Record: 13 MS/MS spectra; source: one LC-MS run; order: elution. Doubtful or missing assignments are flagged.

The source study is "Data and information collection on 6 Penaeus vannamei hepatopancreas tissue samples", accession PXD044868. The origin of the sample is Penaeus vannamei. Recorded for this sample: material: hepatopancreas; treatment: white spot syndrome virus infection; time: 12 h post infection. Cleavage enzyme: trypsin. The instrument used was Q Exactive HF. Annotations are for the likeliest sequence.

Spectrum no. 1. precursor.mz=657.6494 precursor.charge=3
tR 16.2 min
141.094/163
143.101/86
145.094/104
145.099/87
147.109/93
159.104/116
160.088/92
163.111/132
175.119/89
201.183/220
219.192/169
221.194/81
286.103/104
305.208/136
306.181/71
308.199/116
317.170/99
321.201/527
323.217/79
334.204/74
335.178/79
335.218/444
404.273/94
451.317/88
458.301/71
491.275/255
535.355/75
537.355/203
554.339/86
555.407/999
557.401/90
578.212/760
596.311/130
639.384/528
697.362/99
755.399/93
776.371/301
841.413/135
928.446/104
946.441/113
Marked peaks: y1 at 175.119 | y6 at 596.311 | y7 at 697.362 | y9 at 841.413 | y10 at 928.446 | b2 at 491.275 | b5 at 776.371 | b7 at 946.441
Top hit: [iTRAQ8plex]-GEP[Oxidation]GDP[Oxidation]GPSGSTGPP[Oxidation]GPR
Conf.: unlikely, 35%
Precursor neutral mass: 1969.926 Da

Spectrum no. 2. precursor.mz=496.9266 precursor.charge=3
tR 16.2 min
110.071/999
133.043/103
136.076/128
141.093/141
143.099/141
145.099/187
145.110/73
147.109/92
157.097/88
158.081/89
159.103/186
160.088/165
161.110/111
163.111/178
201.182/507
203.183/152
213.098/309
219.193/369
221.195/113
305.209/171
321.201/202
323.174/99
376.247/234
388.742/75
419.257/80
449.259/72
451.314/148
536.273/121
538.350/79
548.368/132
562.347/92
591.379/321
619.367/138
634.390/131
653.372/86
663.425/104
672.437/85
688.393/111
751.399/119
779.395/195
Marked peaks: y1 at 451.314 | y2 at 538.350 | y3 at 653.372 | b1 at 376.247 | b2 at 536.273 | imm. H at 110.071 | imm. C(cam) at 133.043 | imm. Y at 136.076 | whole tag at 305.209
Top hit: [iTRAQ8plex]-AC[Carbamidomethyl]HYDSK[iTRAQ8plex]
Conf.: likely, 75%
Precursor neutral mass: 1487.758 Da

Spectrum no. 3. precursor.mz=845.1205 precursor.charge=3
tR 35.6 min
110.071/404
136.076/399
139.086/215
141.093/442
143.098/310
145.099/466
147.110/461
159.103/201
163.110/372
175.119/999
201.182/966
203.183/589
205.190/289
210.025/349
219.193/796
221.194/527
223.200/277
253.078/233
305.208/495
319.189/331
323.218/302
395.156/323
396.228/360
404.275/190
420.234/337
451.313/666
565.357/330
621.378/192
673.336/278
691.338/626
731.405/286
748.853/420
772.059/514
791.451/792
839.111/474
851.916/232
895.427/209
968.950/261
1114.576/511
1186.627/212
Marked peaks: y1 at 175.119 | y6 at 731.405 | y11++ at 691.338 | y12++ at 748.853 | precursor-NH3+++ at 839.111 | imm. Y at 136.076
Top hit: [iTRAQ8plex]-K[iTRAQ8plex]LADDESYRDLSNLER picked at isotope +1
Conf.: probable, 85%
Monoisotopic mass: 2531.3441 Da; Precursor neutral mass: 2532.340 Da (M+1 peak)

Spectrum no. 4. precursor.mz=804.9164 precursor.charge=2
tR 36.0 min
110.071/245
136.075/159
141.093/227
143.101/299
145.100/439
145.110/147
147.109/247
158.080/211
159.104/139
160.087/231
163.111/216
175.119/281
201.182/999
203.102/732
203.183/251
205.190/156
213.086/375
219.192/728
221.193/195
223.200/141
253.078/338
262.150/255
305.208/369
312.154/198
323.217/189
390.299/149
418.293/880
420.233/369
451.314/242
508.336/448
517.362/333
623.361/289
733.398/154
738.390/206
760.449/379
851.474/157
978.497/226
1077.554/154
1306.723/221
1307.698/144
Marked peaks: y2 at 203.102 | b7-H2O at 978.497 | b8-H2O at 1077.554
Top hit: [iTRAQ8plex]-STESSVTVPDVPS
Conf.: possible, 50%
Precursor neutral mass: 1607.818 Da

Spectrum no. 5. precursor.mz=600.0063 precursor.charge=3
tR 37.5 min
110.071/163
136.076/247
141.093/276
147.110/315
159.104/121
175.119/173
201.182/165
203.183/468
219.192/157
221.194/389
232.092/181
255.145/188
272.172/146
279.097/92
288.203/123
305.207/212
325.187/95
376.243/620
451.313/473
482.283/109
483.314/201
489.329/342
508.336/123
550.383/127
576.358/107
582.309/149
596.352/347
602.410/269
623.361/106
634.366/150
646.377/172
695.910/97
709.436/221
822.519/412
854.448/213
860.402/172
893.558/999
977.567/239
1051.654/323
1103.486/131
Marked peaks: y1 at 451.313 | y2 at 508.336 | y3 at 623.361 | b3 at 634.366
Top hit: [iTRAQ8plex]-LESIAQQTDGK[iTRAQ8plex]
Conf.: unlikely, 25%
Precursor neutral mass: 1796.997 Da

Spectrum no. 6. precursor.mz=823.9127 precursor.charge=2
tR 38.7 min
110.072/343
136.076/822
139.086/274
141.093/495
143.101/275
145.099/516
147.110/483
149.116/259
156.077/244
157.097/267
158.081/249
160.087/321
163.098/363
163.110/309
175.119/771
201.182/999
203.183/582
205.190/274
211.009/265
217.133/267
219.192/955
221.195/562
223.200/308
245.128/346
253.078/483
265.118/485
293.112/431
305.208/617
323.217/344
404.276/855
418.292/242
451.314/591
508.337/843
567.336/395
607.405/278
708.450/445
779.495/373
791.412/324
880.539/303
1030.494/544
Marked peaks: y1 at 451.314 | y2 at 508.337 | y3 at 607.405 | y4 at 708.450 | y5 at 779.495 | y6 at 880.539 | b2 at 293.112 | a2 at 265.118 | imm. Y at 136.076
Top hit: YEDDPFTATVGK[iTRAQ8plex]
Conf.: confident, 99%
Monoisotopic mass: 1645.8142 Da; Precursor neutral mass: 1645.811 Da

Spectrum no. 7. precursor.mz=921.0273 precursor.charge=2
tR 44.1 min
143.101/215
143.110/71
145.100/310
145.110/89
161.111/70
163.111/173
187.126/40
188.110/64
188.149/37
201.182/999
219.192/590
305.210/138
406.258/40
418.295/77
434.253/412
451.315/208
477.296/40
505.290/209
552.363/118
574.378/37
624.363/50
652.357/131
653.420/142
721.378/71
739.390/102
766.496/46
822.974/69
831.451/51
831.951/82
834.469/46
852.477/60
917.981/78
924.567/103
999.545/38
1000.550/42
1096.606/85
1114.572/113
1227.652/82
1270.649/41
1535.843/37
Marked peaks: no assignments
Top hit: no reliable match
Precursor neutral mass: 1840.040 Da

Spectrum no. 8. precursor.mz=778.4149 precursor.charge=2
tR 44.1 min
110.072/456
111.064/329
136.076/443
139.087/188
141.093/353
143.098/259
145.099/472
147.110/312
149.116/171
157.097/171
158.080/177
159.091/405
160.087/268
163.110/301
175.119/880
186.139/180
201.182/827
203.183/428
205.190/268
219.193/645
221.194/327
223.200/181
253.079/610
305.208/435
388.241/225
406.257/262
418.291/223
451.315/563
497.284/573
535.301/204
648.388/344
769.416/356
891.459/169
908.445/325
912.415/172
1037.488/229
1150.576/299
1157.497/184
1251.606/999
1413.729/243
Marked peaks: y1 at 175.119 | y8 at 908.445 | y9 at 1037.488 | y10 at 1150.576 | b1 at 406.257 | b3 at 648.388 | precursor-H2O++ at 769.416
Top hit: [iTRAQ8plex]-TLEGSFEEIAR
Conf.: likely, 75%
Precursor neutral mass: 1554.815 Da

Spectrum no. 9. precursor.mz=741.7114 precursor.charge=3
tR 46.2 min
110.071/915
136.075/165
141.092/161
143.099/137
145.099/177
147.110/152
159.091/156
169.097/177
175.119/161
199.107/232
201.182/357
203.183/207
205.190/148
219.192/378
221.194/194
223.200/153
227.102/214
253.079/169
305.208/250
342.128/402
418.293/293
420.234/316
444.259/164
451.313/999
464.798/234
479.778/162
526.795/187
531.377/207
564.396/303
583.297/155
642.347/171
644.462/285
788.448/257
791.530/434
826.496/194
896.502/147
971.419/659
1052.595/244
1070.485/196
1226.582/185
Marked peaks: y1 at 451.313 | y2 at 564.396 | y4 at 826.496 | y6 at 1052.595 | y6++ at 526.795 | b1 at 420.234 | b2 at 583.297 | b6 at 971.419 | b7 at 1070.485 | int. PEN[Deamidated] at 342.128 | imm. Y at 136.075 | whole tag at 305.208
Top hit: [iTRAQ8plex]-DYTGDDVTPEN[Deamidated]FLK[iTRAQ8plex]
Conf.: probable, 95%
Monoisotopic mass: 2222.1204 Da; Precursor neutral mass: 2222.112 Da

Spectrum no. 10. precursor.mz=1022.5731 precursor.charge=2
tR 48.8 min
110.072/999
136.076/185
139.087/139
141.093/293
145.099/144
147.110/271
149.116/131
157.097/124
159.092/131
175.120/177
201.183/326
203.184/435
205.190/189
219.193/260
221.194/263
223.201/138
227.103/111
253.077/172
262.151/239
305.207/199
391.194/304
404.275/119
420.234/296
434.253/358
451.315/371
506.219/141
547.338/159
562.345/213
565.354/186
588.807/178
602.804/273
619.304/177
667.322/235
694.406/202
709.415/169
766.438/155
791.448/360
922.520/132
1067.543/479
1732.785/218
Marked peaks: y1 at 451.315 | b1 at 434.253 | b2 at 547.338 | b3 at 694.406 | b5 at 922.520
Top hit: [iTRAQ8plex]-ELFLDSN[Deamidated]EINIK[iTRAQ8plex]
Conf.: unlikely, 35%
Other candidates: [iTRAQ8plex]-ELFLDSNEIN[Deamidated]IK[iTRAQ8plex], unlikely, 25%; [iTRAQ8plex]-ELFLDSNEINIK[iTRAQ8plex] picked at isotope +1, unlikely, 10%
Precursor neutral mass: 2043.132 Da

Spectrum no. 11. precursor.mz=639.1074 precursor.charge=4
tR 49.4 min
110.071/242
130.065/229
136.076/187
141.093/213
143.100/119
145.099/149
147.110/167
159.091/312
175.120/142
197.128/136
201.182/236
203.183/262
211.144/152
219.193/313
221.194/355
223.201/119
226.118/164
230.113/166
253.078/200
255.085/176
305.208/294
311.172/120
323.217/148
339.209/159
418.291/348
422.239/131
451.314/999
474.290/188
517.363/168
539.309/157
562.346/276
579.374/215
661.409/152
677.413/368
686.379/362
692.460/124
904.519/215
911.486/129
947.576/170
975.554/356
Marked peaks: y1 at 451.314 | y2 at 579.374 | y3 at 692.460 | y6 at 947.576 | y6++ at 474.290 | b1 at 418.291 | b2 at 517.363 | b4 at 661.409 | b6 at 904.519 | b7 at 975.554 | y2-NH3 at 562.346 | imm. W at 159.091
Top hit: [iTRAQ8plex]-IVSGWGALTEGGSSPSALQK[iTRAQ8plex]
Conf.: probable, 90%
Monoisotopic mass: 2552.4060 Da; Precursor neutral mass: 2552.400 Da

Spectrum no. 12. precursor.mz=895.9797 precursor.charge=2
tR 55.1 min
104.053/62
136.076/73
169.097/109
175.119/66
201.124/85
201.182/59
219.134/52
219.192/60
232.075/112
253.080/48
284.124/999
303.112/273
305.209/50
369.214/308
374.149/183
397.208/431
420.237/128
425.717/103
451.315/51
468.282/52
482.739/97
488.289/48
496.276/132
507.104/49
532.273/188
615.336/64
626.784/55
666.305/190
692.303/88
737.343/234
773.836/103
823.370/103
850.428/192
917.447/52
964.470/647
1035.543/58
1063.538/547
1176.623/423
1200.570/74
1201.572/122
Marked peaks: y2 at 219.134 | y6 at 615.336 | b1 at 420.237 | b3 at 666.305 | b4 at 737.343 | b5 at 850.428 | b6 at 964.470 | b7 at 1063.538 | b8 at 1176.623 | y2-H2O at 201.124 | a7 at 1035.543 | int. PAD at 284.124 | int. LPAD at 397.208 | int. PADIV at 496.276 | imm. M at 104.053
Top hit: [iTRAQ8plex]-DMDALNVLPADIVT
Conf.: confident, 99%
Monoisotopic mass: 1789.9439 Da; Precursor neutral mass: 1789.945 Da

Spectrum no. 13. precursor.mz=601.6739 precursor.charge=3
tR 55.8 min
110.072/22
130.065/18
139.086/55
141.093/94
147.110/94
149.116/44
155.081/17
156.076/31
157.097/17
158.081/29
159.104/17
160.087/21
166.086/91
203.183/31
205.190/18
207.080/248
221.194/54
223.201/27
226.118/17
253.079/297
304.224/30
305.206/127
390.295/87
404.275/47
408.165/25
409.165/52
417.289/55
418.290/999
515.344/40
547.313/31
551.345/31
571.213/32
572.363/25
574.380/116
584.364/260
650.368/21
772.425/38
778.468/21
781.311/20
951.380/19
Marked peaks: y1 at 166.086 | b1 at 404.275 | b2 at 551.345 | b4 at 778.468 | b9++ at 650.368 | imm. H at 110.072
Top hit: [iTRAQ8plex]-VFINLVDHGAPGIF
Conf.: likely, 70%
Precursor neutral mass: 1802.000 Da